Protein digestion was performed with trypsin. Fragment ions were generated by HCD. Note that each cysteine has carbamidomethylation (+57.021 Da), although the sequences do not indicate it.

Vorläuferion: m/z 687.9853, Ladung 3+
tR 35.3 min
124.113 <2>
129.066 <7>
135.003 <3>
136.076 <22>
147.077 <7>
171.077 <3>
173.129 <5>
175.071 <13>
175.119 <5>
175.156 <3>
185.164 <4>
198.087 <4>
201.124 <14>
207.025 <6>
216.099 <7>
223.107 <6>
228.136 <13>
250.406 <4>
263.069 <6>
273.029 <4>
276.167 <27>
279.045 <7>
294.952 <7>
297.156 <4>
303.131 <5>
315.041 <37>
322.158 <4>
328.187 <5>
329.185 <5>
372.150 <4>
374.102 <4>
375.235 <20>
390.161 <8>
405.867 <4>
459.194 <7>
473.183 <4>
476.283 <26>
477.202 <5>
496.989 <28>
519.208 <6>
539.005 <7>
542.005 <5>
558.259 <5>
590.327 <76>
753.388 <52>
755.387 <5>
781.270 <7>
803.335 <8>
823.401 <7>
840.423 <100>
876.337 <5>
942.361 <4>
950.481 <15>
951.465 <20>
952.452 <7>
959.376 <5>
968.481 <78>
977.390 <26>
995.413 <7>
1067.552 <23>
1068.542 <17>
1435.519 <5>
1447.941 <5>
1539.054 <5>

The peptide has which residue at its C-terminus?
Arginine, R.

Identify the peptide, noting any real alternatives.
SSQSEDM(ox)LTVQSYNTVTR (99%)

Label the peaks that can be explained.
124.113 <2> unassigned
129.066 <7> unassigned
135.003 <3> unassigned
136.076 <22> Y immonium
147.077 <7> a2
171.077 <3> unassigned
173.129 <5> int(TV-CO)
175.071 <13> b2
175.119 <5> y1
175.156 <3> unassigned
185.164 <4> unassigned
198.087 <4> int(SQ-H2O)
201.124 <14> int(TV)
207.025 <6> unassigned
216.099 <7> int(SQ)
223.107 <6> unassigned
228.136 <13> int(VQ)
250.406 <4> unassigned
263.069 <6> int(DM(ox))
273.029 <4> unassigned
276.167 <27> y2
279.045 <7> unassigned
294.952 <7> unassigned
297.156 <4> unassigned
303.131 <5> b3
315.041 <37> unassigned
322.158 <4> unassigned
328.187 <5> unassigned
329.185 <5> int(TVQ)
372.150 <4> b4-H2O
374.102 <4> unassigned
375.235 <20> y3
390.161 <8> b4
405.867 <4> unassigned
459.194 <7> unassigned
473.183 <4> unassigned
476.283 <26> y4
477.202 <5> int(DM(ox)LT)
496.989 <28> unassigned
519.208 <6> b5
539.005 <7> unassigned
542.005 <5> unassigned
558.259 <5> unassigned
590.327 <76> y5
753.388 <52> y6
755.387 <5> unassigned
781.270 <7> b7
803.335 <8> unassigned
823.401 <7> y7-NH3
840.423 <100> y7
876.337 <5> b8-H2O
942.361 <4> unassigned
950.481 <15> y8-H2O
951.465 <20> y8-NH3
952.452 <7> unassigned
959.376 <5> unassigned
968.481 <78> y8
977.390 <26> b9-H2O
995.413 <7> unassigned
1067.552 <23> y9
1068.542 <17> unassigned
1435.519 <5> unassigned
1447.941 <5> unassigned
1539.054 <5> unassigned

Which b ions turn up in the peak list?
b2, b3, b4, b5 and b7.

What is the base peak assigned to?
Identity of m/z 840.423: y7 - the last 7 residues (SYNTVTR), charge 1+.

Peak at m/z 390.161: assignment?
The ion observed at m/z 390.161 is b4. It represents the first 4 residues (SSQS), charge 1+.